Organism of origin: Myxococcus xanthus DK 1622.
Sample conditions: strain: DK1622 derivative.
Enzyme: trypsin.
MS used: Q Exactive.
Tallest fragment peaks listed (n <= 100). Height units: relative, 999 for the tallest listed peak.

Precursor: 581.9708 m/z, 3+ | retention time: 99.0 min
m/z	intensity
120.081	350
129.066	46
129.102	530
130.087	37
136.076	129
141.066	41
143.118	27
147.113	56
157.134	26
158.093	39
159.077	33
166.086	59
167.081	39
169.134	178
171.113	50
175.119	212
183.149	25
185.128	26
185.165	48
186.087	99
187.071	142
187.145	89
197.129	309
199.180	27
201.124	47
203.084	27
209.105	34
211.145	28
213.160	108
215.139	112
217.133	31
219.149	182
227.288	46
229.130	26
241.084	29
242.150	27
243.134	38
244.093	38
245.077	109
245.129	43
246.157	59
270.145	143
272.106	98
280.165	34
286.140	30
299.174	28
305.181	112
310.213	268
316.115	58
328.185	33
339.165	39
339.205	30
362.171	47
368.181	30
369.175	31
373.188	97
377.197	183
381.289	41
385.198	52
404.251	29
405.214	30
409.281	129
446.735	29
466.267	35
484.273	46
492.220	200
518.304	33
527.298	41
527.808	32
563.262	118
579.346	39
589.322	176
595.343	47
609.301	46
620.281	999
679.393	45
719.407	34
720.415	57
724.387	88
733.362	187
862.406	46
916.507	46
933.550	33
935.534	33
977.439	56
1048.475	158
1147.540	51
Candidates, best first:
#1 SSLPVLVADELGADMAR [99%]
Formula: C74H126N20O26S; Monoisotopic mass: 1742.8873 Da; Matched intensity: 41%; Bonds covered: 12 of 16; Protein: Isoquinoline 1-oxidoreductase, beta subunit (iorB, Q1D2Y3); Residues: 78-94; Measured neutral mass: 1742.891 Da; Residues whose order the peaks leave open: S1-V5
Labelled peaks: 158.093 -> y1-NH3 | 175.119 -> y1 | 229.130 -> y2-NH3 | 242.150 -> int(LGA) | 244.093 -> int(GAD) | 246.157 -> y2 | 270.145 -> b3-H2O | 286.140 -> int(VAD) | 310.213 -> int(LPV) | 316.115 -> int(ADE) | 377.197 -> y3 | 409.281 -> int(PVLV) | 466.267 -> b5-H2O | 484.273 -> b5 | 492.220 -> y4 | 563.262 -> y5 | 579.346 -> b6-H2O | 595.343 -> int(PVLVAD) | 620.281 -> y6 | 733.362 -> y7 | 862.406 -> y8 | 977.439 -> y9 | 1048.475 -> y10 | 1147.540 -> y11